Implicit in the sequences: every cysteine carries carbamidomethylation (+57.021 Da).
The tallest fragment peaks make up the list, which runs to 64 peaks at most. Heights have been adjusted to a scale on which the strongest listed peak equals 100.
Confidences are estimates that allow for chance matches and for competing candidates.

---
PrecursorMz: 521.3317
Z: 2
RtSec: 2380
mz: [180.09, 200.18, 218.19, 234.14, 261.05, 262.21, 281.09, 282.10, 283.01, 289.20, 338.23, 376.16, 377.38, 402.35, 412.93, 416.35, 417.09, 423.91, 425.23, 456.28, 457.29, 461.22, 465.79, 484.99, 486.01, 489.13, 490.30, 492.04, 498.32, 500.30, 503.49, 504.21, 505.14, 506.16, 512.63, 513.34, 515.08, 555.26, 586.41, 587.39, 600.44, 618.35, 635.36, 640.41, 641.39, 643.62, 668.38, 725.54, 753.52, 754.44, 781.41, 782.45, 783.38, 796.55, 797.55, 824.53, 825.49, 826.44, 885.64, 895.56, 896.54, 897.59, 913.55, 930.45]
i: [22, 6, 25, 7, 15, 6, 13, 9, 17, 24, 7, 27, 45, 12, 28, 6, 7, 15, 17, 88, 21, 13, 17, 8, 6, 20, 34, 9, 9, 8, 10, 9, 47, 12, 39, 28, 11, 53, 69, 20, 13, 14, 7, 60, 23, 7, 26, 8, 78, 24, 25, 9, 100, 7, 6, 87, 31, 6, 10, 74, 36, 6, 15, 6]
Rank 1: RIADALLAAK, 99%
Modified residues: none; Calculated monoisotopic mass: 1040.6342 Da; Precursor error: +14.0 ppm; Bonds covered: 6 of 9; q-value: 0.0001
Peak assignments:
200.18	y2-H2O
218.19	y2
289.20	y3
377.38	b7 2+
402.35	y4
412.93	b8 2+
456.28	b4
457.29	b4 isotope
498.32	y5-NH3
512.63	prec-H2O 2+
586.41	y6
587.39	y6 isotope
640.41	b6
641.39	b6 isotope
725.54	a7
753.52	b7
796.55	a8
824.53	b8
825.49	b8 isotope
885.64	y9
895.56	b9
896.54	b9 isotope

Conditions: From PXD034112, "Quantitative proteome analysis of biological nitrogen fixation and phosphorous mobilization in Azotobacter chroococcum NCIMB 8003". Sample conditions: organism: Azotobacter chroococcum; strain: NCIMB 8003; material: cells. Digestion was done with trypsin. The measurements used Orbitrap Fusion as the mass spectrometer and CID for fragmentation. Fragment masses are of low resolution, good to about 0.5 m/z.